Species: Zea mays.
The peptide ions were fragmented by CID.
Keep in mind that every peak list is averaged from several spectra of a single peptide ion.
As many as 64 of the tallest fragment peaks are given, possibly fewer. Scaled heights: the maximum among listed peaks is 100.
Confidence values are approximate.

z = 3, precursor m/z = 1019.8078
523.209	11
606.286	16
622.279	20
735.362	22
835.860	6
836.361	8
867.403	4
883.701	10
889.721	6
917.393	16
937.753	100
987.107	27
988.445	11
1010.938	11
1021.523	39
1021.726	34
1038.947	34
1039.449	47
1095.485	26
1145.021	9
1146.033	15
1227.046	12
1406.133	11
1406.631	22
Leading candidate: VFPDFYVLGWYSTGSDVHDTDMQIHK
Est. probability: 0.90
Mods: none | Chemical formula: C141H197N33O42S | Calculated monoisotopic mass: 3056.4015 Da | Intensity explained: 67% | Bond coverage: 7 of 25
Identified fragments: 523.209: internal PDFY, 606.286: b5, 622.279: internal PDFYV, 735.362: internal PDFYVL, 835.860: y15²⁺, 836.361: y15²⁺+i, 917.393: y16²⁺, 937.753: y24³⁺, 1038.947: y18²⁺, 1039.449: y18²⁺+i, 1095.485: y19²⁺, 1145.021: y20²⁺, 1406.133: y24²⁺, 1406.631: y24²⁺+i